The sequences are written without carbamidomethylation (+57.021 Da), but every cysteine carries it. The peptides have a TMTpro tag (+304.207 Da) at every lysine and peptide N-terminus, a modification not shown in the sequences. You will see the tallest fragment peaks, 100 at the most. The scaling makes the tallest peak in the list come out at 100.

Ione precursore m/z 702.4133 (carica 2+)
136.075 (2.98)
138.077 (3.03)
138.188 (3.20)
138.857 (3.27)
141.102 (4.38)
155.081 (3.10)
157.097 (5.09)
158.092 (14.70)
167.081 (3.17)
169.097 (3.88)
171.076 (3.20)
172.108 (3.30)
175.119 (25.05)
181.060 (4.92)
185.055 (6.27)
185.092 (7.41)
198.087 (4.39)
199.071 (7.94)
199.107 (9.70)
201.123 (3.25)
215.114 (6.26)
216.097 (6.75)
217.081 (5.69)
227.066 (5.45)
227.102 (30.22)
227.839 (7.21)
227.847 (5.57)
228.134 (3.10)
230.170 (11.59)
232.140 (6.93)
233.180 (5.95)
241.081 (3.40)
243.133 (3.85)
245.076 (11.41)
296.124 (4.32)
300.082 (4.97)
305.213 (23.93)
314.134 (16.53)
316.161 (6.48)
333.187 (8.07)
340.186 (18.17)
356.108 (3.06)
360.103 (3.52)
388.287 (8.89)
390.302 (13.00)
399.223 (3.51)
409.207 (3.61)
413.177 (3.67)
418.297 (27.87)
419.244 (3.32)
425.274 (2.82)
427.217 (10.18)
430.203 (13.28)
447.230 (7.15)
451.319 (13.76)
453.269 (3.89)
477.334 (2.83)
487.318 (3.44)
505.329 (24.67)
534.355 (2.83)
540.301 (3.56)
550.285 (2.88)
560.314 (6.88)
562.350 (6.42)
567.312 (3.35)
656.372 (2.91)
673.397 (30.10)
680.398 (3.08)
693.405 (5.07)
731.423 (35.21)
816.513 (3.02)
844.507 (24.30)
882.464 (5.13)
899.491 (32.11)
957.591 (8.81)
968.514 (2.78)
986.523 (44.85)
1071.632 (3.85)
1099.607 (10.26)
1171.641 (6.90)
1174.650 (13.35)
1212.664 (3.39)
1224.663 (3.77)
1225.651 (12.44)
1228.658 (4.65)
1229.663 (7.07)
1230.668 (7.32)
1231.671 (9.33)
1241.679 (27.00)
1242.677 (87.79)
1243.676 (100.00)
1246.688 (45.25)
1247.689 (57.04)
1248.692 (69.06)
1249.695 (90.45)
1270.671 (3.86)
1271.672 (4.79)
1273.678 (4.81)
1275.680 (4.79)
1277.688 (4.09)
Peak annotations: 158.092 is y(1)-NH3; 175.119 is y(1); 215.114 is y(2)-NH3; 232.140 is y(2); 296.124 is internal SPE-H2O; 305.213 is cleaved tag; 314.134 is internal SPE; 316.161 is y(3)-NH3; 333.187 is y(3); 340.186 is internal PEL; 390.302 is a(1); 418.297 is b(1); 427.217 is internal SPEL; 430.203 is y(4)-NH3; 447.230 is y(4); 453.269 is internal PELL; 477.334 is a(2); 487.318 is b(2)-H2O; 505.329 is b(2); 560.314 is y(5); 567.312 is internal PELLN; 656.372 is y(6)-NH3; 673.397 is y(6); 693.405 is prec-H2O 2+; 731.423 is b(4); 816.513 is a(5); 844.507 is b(5); 882.464 is y(8)-NH3; 899.491 is y(8); 957.591 is b(6); 968.514 is y(9)-H2O; 986.523 is y(9); 1071.632 is b(7)
Candidates, best first: {"LSPELLNTGR": 0.99}
Modified residues: only the fixed ones
Calculated monoisotopic mass: 1402.8105 Da
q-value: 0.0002
Precursor neutral mass: 1402.812 Da
Stretches of unproven order: P3-E4

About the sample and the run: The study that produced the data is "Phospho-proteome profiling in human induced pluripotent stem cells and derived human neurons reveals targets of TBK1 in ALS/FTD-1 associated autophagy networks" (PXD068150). Material from Homo sapiens was analysed. Conditions of this sample: method: TMTpro 18-plex, Orbitrap HCD MS2. The proteins underwent trypsin digestion. The experiment used HCD for fragmentation.